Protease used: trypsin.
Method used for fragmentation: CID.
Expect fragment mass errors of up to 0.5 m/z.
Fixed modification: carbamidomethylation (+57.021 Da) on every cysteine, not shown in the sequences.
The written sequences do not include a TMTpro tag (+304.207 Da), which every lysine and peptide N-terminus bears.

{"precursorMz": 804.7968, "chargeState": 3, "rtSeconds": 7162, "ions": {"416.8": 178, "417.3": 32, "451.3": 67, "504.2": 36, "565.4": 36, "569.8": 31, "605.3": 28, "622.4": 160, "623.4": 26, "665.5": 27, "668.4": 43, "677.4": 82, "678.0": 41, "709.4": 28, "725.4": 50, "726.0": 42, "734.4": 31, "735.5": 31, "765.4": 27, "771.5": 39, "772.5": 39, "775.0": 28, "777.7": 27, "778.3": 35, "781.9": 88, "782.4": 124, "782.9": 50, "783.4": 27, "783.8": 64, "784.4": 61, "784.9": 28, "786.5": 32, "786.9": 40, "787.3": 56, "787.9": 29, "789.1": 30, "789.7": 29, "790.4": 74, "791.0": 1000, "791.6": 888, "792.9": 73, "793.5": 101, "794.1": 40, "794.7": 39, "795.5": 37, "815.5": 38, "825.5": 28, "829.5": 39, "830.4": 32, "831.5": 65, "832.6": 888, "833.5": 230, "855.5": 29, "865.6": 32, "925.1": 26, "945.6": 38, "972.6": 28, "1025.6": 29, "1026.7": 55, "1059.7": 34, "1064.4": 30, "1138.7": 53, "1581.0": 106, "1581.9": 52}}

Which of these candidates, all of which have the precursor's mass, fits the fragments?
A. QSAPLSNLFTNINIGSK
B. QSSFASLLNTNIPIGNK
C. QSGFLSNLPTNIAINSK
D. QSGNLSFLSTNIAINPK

Option B.

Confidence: 99%
Interpreted peaks: 416.8 is y5++ | 451.3 is y1+ | 565.4 is y2+ | 622.4 is y3+ | 623.4 is y3+ iso1 | 668.4 is b10-H2O++ | 677.4 is b10++ | 725.4 is b11-H2O++ | 734.4 is b11++ | 781.9 is b12-H2O++ | 791.0 is b12++ | 815.5 is y5-NH3+ | 825.5 is b5+ | 832.6 is y5+ | 833.5 is y5+ iso1 | 945.6 is y6+ | 1025.6 is b7+ | 1059.7 is y7+ | 1138.7 is b8+ | 1581.0 is b12+ | 1581.9 is b12+ iso1